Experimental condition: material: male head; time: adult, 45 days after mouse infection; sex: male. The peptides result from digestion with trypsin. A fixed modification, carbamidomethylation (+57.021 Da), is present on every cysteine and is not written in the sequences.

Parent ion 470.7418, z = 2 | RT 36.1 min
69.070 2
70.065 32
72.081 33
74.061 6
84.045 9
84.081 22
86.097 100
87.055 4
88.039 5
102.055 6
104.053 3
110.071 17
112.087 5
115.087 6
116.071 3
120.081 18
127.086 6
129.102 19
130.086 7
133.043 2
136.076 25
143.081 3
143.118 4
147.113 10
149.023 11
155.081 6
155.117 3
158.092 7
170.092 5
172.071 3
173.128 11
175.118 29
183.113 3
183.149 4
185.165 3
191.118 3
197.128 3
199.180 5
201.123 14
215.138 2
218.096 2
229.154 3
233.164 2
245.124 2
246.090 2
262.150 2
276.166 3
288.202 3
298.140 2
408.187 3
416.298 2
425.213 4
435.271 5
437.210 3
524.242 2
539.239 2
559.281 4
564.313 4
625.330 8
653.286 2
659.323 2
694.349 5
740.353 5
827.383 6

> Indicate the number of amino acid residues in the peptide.
Residues: 8.

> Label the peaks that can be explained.
86.097 -> L/I immonium, 88.039 -> D immonium, 112.087 -> R-NH3 immonium, 136.076 -> Y immonium, 158.092 -> y1-NH3, 173.128 -> a2, 175.118 -> y1, 183.113 -> b2-H2O, 201.123 -> b2, 245.124 -> y2-NH3, 262.150 -> y2, 298.140 -> b3-H2O, 408.187 -> y3-NH3, 425.213 -> y3, 625.330 -> y5, 740.353 -> y6, 827.383 -> y7

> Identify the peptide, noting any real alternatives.
LSDSIYSR
Estimated confidence: 0.99

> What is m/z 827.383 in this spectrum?
It is y7 at m/z 827.383: the last 7 residues (SDSIYSR), charge 1+.

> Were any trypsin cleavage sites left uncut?
Zero missed sites.